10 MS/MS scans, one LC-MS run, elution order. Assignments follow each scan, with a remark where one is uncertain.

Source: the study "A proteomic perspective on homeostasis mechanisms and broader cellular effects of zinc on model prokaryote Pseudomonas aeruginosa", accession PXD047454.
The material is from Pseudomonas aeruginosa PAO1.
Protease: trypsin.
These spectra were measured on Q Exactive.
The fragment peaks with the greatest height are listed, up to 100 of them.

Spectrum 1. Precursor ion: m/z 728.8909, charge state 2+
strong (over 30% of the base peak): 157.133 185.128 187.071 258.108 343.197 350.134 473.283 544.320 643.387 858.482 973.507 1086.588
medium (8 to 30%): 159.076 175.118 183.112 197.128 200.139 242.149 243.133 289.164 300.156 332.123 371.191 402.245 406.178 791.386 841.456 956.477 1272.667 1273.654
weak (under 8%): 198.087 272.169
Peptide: LAGEIDQSVAAINR
Certainty: 0.99
Peak labels: y9 at 973.507; y5 at 544.320; y8 at 858.482; y10 at 1086.588; b2 at 185.128; y6 at 643.387; a4 at 343.197; AGE internal at 258.108; a2 at 157.133; y4 at 473.283; GE internal at 187.071; b3 at 242.149; y3 at 402.245; GEI internal at 300.156; y1 at 175.118; b4 at 371.191; y12 at 1272.667; y9-NH3 at 956.477; y8-NH3 at 841.456; GE-CO internal at 159.076; EI internal at 243.133; y2 at 289.164

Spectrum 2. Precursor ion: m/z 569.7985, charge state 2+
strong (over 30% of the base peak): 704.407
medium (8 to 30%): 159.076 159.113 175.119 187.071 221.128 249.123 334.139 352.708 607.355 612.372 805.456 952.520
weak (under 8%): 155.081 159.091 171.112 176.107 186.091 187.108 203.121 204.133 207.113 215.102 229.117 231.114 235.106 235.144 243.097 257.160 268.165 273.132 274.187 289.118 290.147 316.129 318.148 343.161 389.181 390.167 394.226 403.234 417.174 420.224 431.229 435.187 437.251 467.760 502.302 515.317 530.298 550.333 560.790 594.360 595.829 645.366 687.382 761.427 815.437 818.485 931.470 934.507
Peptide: GEFTPGLYVR
Certainty: 0.99
Peak labels: y6 at 704.407; b2 at 187.071; y6 2+ at 352.708; y5 at 607.355; FT internal at 249.123; y1 at 175.119; y7 at 805.456; a2 at 159.076; FT-CO internal at 221.128; y8 at 952.520; b3 at 334.139; PGL internal at 268.165; y3 at 437.251; FT-H2O internal at 231.114; PG internal at 155.081; PGLY internal at 431.229; b4 at 435.187; y6-NH3 at 687.382; y7 2+ at 403.234; y4 at 550.333; y8-H2O 2+ at 467.760; GL internal at 171.112; PGLYV internal at 530.298; y8-H2O at 934.507; y2 at 274.187; y7-H2O 2+ at 394.226; y3-NH3 at 420.224; prec-H2O 2+ at 560.790; y2-NH3 at 257.160; b3-H2O at 316.129; b4-H2O at 417.174

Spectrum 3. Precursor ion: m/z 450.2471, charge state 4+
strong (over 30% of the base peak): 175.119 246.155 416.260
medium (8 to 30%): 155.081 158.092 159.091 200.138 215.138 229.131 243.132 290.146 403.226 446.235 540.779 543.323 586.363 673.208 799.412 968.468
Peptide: GPFDARPKDDIGLGIAR
Certainty: 0.90
Peak labels: y4 at 416.260; y1 at 175.119; y2 at 246.155; b2 at 155.081; y6 at 586.363; y2-NH3 at 229.131; y1-NH3 at 158.092

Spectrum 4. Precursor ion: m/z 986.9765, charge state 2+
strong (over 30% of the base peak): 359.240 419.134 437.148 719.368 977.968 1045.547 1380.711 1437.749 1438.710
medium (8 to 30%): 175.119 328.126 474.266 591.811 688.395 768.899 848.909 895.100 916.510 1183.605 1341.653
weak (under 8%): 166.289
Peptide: EFC[+57.0215]VGPTHEEVITDLAR
Certainty: 0.99
Peak labels: y13 at 1437.749; y12 at 1380.711; y13 2+ at 719.368; prec-H2O 2+ at 977.968; b3 at 437.148; y9 at 1045.547; y3 at 359.240; b3-H2O at 419.134; y15 2+ at 848.909; y6 at 688.395; y1 at 175.119; y14 2+ at 768.899; y8 at 916.510; y10 2+ at 591.811; y4 at 474.266

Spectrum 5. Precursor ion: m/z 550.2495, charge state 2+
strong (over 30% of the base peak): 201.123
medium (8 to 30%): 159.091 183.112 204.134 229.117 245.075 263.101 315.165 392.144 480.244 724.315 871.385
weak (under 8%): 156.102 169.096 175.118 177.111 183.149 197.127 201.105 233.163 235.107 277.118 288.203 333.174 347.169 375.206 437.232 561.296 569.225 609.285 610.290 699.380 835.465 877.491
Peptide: DLFDEFEGK
Certainty: 0.99
Peak labels: a2 at 201.123; y7 at 871.385; y2 at 204.134; y3-H2O at 315.165; b2 at 229.117; FDE internal at 392.144; y6 at 724.315; FD internal at 263.101; DE internal at 245.075; y4 at 480.244; y5 at 609.285; y3 at 333.174; EF internal at 277.118; FD-CO internal at 235.107

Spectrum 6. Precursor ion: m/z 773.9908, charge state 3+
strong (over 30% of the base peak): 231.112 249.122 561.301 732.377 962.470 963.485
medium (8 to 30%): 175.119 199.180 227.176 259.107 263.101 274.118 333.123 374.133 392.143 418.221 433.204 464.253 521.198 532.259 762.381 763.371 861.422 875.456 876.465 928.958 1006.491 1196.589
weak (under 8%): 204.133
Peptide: NAM[+15.9949]SSAEEGAC[+57.0215]SFTESLNGWR
Certainty: 0.90
Peak labels: y8 at 962.470; y6 at 732.377; y7 at 861.422; y3 at 418.221; y1 at 175.119; y4 at 532.259; b3 at 333.123

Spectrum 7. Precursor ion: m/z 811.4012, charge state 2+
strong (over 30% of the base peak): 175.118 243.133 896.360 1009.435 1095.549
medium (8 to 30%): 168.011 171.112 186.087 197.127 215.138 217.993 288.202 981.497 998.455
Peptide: LGVETLIATEC[+57.0215]EMR
Certainty: 0.90
Peak labels: y7 at 896.360; y8 at 1009.435; y1 at 175.118; TL internal at 215.138; TL-H2O internal at 197.127; b2 at 171.112

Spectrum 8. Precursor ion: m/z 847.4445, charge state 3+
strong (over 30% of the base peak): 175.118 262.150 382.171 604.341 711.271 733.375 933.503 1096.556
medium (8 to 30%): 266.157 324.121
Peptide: QNGVLVSMATGTALTYSLETLQSR
Certainty: 0.90
Peak labels: y8 at 933.503; y1 at 175.118; y6 at 733.375; y9 at 1096.556; y5 at 604.341; y2 at 262.150; b4-NH3 at 382.171

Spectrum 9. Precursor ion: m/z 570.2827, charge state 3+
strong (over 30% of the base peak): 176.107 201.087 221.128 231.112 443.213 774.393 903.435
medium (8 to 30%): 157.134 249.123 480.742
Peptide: FTLAEMIEHFDLSR
Certainty: 0.60
Peak labels: y6 at 774.393; y7-H2O 2+ at 443.213; a2 at 221.128; AE internal at 201.087; y7 at 903.435; b2-H2O at 231.112; b2 at 249.123

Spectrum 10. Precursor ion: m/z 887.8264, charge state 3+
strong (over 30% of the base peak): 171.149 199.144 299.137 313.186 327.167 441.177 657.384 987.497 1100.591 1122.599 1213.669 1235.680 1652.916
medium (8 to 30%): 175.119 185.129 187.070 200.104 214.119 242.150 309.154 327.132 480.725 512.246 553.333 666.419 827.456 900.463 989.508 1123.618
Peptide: VVADAQAIQIPTQLLISGADFVVHR
Certainty: 0.90
Peak labels: y10 at 1100.591; y9 at 987.497; y15 at 1652.916; b24-NH3 2+ at 1235.680; y11 at 1213.669; y5 at 657.384; b2 at 199.144; PTQ internal at 327.167; a2 at 171.149; QAI internal at 313.186; y8 at 900.463; PTQLLI internal at 666.419; IQ internal at 242.150; AQ internal at 200.104; PTQLL internal at 553.333; y1 at 175.119; AI internal at 185.129; PTQ-H2O internal at 309.154; AD internal at 187.070